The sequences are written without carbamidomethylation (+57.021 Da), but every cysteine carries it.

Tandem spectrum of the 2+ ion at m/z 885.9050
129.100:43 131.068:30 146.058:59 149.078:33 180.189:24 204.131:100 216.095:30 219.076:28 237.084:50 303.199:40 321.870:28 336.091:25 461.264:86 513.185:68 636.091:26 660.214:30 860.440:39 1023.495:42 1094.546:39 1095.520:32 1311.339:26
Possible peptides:
1. QSENAM(ox)AYDNAVSAVGK (prob. 0.90)
Modifications: oxidation on M6; Calculated monoisotopic mass: 1769.7890 Da; Explained intensity: 62%; Backbone bonds with an ion: 7 of 16; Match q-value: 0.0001
Peak labels: 204.131: y2+ | 303.199: y3+ | 461.264: y5+ | 860.440: y9+ | 1023.495: y10+ | 1094.546: y11+ | 216.095: b2+ | 129.100: y1-H2O+ | 513.185: b5-NH3+ | 660.214: b6-NH3+ | 219.076: int(AM(ox))

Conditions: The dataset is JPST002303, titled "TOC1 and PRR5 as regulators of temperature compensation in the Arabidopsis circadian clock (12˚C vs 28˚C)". Sample organism: Arabidopsis thaliana. Proteins were digested with trypsin. Spectra were recorded on Orbitrap Exploris 480 using HCD fragmentation.